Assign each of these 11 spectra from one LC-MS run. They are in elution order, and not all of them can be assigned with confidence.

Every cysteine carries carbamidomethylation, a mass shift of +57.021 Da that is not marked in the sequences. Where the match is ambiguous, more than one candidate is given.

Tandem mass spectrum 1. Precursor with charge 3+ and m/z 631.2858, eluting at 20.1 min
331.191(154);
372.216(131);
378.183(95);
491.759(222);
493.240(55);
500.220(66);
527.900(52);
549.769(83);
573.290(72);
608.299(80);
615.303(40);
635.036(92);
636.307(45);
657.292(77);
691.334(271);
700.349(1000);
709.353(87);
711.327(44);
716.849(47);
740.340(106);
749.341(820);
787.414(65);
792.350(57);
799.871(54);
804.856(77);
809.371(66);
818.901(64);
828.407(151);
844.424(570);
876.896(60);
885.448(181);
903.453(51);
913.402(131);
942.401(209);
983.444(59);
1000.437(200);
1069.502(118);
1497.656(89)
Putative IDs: {"(+42.01)-PGPTPSGTNVGSSGRS(+79.97)PSK": "fair", "(+42.01)-PGPTPSGTNVGSSGRSPS(+79.97)K": "speculative", "(+42.01)-PGPTPSGTNVGSS(+79.97)GRSPSK": "speculative"}
The site of the modification is ambiguous.
Peak identities under the best match:
- y(15)-H3PO4(2+), 700.349
- y(15)(2+), 749.341
- y(9)-H3PO4, 844.424
- y(9), 942.401
- y(15)-H2O(2+), 740.340
- y(15), 1497.656
- y(13)-H3PO4(2+), 608.299
- y(13)(2+), 657.292
- y(8)-H3PO4, 787.414
- y(18)(2+), 876.896
- y(16)(2+), 799.871
- b(7), 636.307
- y(6), 711.327

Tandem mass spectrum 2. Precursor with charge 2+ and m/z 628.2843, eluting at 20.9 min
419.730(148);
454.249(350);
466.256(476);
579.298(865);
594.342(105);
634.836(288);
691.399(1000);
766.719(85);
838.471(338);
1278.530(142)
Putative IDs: {"SYS(+79.97)FPKPGHR": "good", "S(+79.97)YSFPKPGHR": "speculative"}
The site of the modification is ambiguous.
Peak identities under the best match:
- y(6), 691.399
- precursor-H3PO4(2+), 579.298
- y(4), 466.256
- y(8)-H3PO4(2+), 454.249
- y(7), 838.471
- y(7)(2+), 419.730
- y(5), 594.342

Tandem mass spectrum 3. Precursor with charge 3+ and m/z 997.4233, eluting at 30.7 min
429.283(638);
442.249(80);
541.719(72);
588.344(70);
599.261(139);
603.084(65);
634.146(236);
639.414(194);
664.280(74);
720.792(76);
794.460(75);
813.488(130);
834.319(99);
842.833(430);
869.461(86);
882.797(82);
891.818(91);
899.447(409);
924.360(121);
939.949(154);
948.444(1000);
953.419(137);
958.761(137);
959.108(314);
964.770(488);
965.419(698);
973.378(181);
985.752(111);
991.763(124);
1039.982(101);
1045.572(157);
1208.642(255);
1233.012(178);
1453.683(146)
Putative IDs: {"GRLDSSEMDHS(+79.97)ENEDYTMSSPLPGKK": "speculative", "GRLDS(+79.97)SEMDHSENEDYTMSSPLPGKK": "speculative", "GRLDSS(+79.97)EMDHSENEDYTMSSPLPGKK": "speculative"}
The site of the modification is ambiguous.
Peak identities under the best match:
- y(4), 429.283
- precursor-H3PO4(3+), 964.770
- b(15)-H3PO4(2+), 842.833
- y(11), 1208.642
- y(6), 639.414
- y(10), 1045.572
- b(11)-H3PO4(2+), 599.261
- y(8), 813.488
- precursor-NH3(3+), 991.763
- b(16)-H3PO4(2+), 924.360
- b(14)(2+), 834.319
- b(15)(2+), 891.818
- b(15)-H2O(2+), 882.797
- b(4), 442.249
- b(13)-H3PO4(2+), 720.792

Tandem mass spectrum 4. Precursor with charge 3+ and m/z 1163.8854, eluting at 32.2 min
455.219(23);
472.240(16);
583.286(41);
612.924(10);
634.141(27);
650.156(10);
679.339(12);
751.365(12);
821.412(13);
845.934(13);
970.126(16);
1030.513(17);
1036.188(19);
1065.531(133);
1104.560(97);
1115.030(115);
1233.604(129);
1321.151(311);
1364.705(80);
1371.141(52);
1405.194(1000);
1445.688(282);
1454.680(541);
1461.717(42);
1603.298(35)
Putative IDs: {"TGQPAQPAPSAQQPPRPPAS(+79.97)PDEPSVAASSVGSSR": "good"}
Peak identities:
- y(29)-H3PO4(2+), 1405.194
- y(27)-H3PO4(2+), 1321.151
- y(15), 1445.688
- y(22)-H3PO4(2+), 1065.531
- y(13), 1233.604
- y(12), 1104.560
- b(6), 583.286
- b(5), 455.219
- y(9), 821.412
- y(7), 679.339
- b(8), 751.365

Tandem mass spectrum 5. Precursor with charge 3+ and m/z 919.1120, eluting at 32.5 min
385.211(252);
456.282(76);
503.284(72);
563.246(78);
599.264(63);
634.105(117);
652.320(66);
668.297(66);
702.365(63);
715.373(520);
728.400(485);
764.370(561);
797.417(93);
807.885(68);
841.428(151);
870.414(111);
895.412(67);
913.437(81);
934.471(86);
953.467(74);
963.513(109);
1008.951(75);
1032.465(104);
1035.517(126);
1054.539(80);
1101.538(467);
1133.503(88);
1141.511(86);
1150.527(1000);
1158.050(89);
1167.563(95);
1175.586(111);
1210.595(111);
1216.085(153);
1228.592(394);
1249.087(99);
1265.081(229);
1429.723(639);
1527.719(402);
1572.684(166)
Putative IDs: {"VKVEPADSVESSPPSITHS(+79.97)PQNELK": "good"}
Peak identities:
- y(21)(2+), 1150.527
- y(13)-H3PO4, 1429.723
- y(13)(2+), 764.370
- y(13)-H3PO4(2+), 715.373
- y(6), 728.400
- y(21)-H3PO4(2+), 1101.538
- y(13), 1527.719
- b(12), 1228.592
- y(9)-H3PO4, 1035.517
- b(12)-H2O, 1210.595
- y(8), 1032.465
- y(7)-H3PO4, 797.417
- y(9), 1133.503
- y(21)-H2O(2+), 1141.511
- y(8)-H3PO4, 934.471
- precursor-NH3(3+), 913.437
- b(10), 1054.539
- b(4), 456.282
- y(18)(2+), 1008.951
- y(4), 503.284
- y(14)(2+), 807.885
- internal PADSVE, 599.264

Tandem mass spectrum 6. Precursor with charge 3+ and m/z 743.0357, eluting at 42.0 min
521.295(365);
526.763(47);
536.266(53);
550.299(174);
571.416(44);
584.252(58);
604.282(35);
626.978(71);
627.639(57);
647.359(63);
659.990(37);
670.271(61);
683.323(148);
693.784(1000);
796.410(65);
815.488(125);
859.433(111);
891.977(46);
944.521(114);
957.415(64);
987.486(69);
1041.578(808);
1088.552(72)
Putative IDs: {"KPSAPS(+79.97)PPDQTPEEDLVIVK": "fair", "KPS(+79.97)APSPPDQTPEEDLVIVK": "speculative"}
The site of the modification is ambiguous.
Peak identities under the best match:
- y(9), 1041.578
- y(9)(2+), 521.295
- b(6)-H3PO4, 550.299
- internal PEEDLV, 683.323
- y(7), 815.488
- y(8), 944.521
- b(9)-H3PO4, 859.433
- b(10)-H3PO4, 987.486
- b(9), 957.415
- b(7)-H3PO4, 647.359
- internal PEEDL, 584.252
- y(5), 571.416

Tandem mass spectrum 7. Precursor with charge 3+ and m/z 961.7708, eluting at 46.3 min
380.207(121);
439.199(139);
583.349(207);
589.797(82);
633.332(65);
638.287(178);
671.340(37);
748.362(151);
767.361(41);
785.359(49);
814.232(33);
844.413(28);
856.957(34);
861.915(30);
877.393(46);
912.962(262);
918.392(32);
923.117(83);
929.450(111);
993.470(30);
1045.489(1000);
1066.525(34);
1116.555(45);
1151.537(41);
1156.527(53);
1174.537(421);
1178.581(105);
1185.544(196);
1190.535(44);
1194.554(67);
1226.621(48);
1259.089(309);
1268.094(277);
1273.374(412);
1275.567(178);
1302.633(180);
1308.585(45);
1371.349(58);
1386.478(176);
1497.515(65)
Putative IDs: {"HLFSS(+79.97)TENLAAGSWKEPAEGGGLSSDR": "tentative", "HLFS(+79.97)STENLAAGSWKEPAEGGGLSSDR": "tentative"}
The site of the modification is ambiguous.
Peak identities under the best match:
- y(11), 1045.489
- y(12), 1174.537
- y(25)-H3PO4(2+), 1268.094
- y(13), 1302.633
- y(8), 748.362
- y(9)(2+), 439.199
- b(3)-H2O, 380.207
- y(24)-H3PO4(2+), 1194.554
- y(12)-H2O, 1156.527
- y(9), 877.393
- b(12), 1308.585

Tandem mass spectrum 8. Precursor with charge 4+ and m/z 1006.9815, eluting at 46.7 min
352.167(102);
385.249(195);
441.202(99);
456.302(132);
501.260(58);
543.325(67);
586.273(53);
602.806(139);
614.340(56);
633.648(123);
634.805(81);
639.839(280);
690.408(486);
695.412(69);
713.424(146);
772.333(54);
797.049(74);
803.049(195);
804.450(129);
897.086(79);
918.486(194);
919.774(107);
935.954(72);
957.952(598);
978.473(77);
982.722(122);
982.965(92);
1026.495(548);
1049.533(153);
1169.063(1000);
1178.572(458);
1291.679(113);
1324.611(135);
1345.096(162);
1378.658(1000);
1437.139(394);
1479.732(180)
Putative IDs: {"IVVGSSVAPGNTAPS(+79.97)PSSPTSPTSDATTSLEMNNPHAIPR": "tentative", "IVVGSSVAPGNTAPSPSS(+79.97)PTSPTSDATTSLEMNNPHAIPR": "speculative", "IVVGSSVAPGNT(+79.97)APSPSSPTSPTSDATTSLEMNNPHAIPR": "speculative", "IVVGSSVAPGNTAPSPS(+79.97)SPTSPTSDATTSLEMNNPHAIPR": "speculative"}
The site of the modification is ambiguous.
Peak identities under the best match:
- y(22)(2+), 1169.063
- y(19)(2+), 1026.495
- y(6), 690.408
- y(10), 1178.572
- y(3), 385.249
- y(8), 918.486
- y(13), 1479.732
- y(9), 1049.533
- b(8), 713.424
- y(4), 456.302
- y(7), 804.450
- y(11), 1291.679
- b(8)-H2O, 695.412

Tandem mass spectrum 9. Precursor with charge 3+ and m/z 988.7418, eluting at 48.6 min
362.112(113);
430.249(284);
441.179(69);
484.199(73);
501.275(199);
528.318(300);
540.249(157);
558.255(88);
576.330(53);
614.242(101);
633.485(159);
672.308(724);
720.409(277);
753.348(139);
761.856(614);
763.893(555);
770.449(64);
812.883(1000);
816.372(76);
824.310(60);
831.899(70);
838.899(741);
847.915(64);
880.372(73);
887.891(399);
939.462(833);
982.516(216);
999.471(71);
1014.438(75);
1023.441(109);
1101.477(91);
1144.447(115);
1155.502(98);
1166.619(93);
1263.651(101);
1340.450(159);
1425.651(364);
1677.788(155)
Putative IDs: {"MAESPCS(+79.97)PSGQQPPS(+79.97)PPSPDELPANVK": "speculative", "MAES(+79.97)PCSPSGQQPPS(+79.97)PPSPDELPANVK": "speculative", "MAESPCSPS(+79.97)GQQPPS(+79.97)PPSPDELPANVK": "speculative", "MAESPCS(+79.97)PSGQQPPSPPS(+79.97)PDELPANVK": "speculative"}
The site of the modification is ambiguous.
Peak identities under the best match:
- y(15)(2+), 812.883
- y(15)-H3PO4(2+), 763.893
- y(5), 528.318
- y(9), 982.516
- b(12), 1340.450
- internal PPS(+79.97), 362.112
- y(12), 1263.651
- y(11), 1166.619
- y(7), 770.449

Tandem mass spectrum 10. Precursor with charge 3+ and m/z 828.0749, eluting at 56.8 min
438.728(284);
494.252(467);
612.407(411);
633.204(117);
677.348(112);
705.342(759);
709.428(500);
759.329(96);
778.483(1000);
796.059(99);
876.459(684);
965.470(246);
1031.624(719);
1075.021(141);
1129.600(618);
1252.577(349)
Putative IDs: {"HWVAPGGPYSAETPGVPS(+79.97)PIAALK": "good"}
Peak identities:
- y(8)-H3PO4, 778.483
- b(7), 705.342
- y(11)-H3PO4, 1031.624
- y(8), 876.459
- y(11), 1129.600
- b(4), 494.252
- y(6), 612.407
- b(12), 1252.577
- y(8)(2+), 438.728
- b(9), 965.470
- a(7), 677.348

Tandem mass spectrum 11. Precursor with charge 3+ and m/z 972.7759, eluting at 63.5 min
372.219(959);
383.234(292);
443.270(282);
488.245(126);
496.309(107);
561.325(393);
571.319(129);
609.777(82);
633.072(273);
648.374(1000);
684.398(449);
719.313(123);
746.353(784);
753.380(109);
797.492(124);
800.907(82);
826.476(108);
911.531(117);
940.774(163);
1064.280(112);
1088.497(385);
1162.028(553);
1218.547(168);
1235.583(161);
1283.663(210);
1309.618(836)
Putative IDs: {"TVLS(+79.97)LFDEEEDKM(+15.99)EDQNIIQAPQK": "fair", "T(+79.97)VLSLFDEEEDKM(+15.99)EDQNIIQAPQK": "speculative"}
The site of the modification is ambiguous.
Peak identities under the best match:
- y(3), 372.219
- y(22)-H3PO4(2+), 1309.618
- y(19)(2+), 1162.028
- y(6), 684.398
- y(18)(2+), 1088.497
- b(4)-H3PO4, 383.234
- y(4), 443.270
- y(11), 1283.663
- y(20)(2+), 1218.547
- y(5), 571.319
- y(7), 797.492
- y(8), 911.531
- b(5)-H3PO4, 496.309

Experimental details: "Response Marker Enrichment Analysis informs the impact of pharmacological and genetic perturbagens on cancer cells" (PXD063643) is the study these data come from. Sample from Homo sapiens. Recorded for this sample: strain: MV4-11; material: acute myeloid leukaemia cell line cells; health: acute myeloid leukaemia; extract: phosphopeptide enrichment (TiO2). The peptides come from proteins digested with trypsin. The experiment used Q Exactive as its mass spectrometer.